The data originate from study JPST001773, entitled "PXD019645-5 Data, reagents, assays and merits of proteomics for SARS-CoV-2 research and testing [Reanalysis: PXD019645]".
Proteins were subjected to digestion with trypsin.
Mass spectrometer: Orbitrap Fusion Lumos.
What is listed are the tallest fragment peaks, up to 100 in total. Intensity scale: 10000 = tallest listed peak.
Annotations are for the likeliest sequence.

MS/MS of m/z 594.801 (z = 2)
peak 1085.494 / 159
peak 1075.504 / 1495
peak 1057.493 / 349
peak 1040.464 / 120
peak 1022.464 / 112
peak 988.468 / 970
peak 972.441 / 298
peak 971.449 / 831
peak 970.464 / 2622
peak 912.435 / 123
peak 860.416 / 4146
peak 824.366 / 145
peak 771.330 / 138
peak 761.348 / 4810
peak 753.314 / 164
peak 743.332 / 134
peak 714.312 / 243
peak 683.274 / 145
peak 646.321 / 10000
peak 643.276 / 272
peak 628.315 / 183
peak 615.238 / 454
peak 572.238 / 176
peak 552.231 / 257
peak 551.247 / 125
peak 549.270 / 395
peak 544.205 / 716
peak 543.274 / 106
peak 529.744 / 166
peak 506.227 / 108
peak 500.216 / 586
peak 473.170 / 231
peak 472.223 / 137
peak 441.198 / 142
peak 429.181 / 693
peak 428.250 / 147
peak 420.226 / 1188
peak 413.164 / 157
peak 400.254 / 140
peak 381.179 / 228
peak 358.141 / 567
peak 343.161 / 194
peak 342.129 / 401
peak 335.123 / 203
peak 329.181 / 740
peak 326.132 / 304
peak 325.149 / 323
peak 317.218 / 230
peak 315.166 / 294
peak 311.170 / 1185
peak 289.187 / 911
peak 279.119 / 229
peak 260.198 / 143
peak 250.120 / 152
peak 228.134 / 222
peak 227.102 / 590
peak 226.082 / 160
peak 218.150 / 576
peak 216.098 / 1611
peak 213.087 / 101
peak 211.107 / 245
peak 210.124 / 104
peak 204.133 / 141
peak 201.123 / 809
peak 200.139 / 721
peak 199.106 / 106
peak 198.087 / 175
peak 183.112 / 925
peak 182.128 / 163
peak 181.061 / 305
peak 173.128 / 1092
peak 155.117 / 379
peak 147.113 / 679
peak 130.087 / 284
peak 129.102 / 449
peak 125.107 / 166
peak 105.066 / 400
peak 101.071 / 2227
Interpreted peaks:
101.071 imm Q
129.102 y1-H2O
130.087 y1-NH3
147.113 y1
173.128 a2
183.112 b2-H2O
198.087 internal SQ-H2O
199.106 internal PE-CO
200.139 y2-H2O
201.123 b2
213.087 internal DP
216.098 internal SQ
218.150 y2
227.102 internal PE
228.134 internal QV
289.187 y3
311.170 b3-H2O
315.166 internal SQV
329.181 b3
342.129 internal DPE
343.161 internal QVD
358.141 internal PEM
381.179 y7++
400.254 a4
420.226 y4
428.250 b4
429.181 internal PEMA
441.198 internal VDPE
473.170 internal DPEM
500.216 internal PEMAA
529.744 y10-NH3++
543.274 b5
549.270 y5
628.315 y6-H2O
646.321 y6
743.332 y7-H2O
761.348 y7
860.416 y8
970.464 y9-H2O
971.449 b9
988.468 y9
1057.493 y10-H2O
1075.504 y10
ID: LSQVDPEMAAK (confidence 99%)
Intensity explained: 85% | Stretches of unproven order: none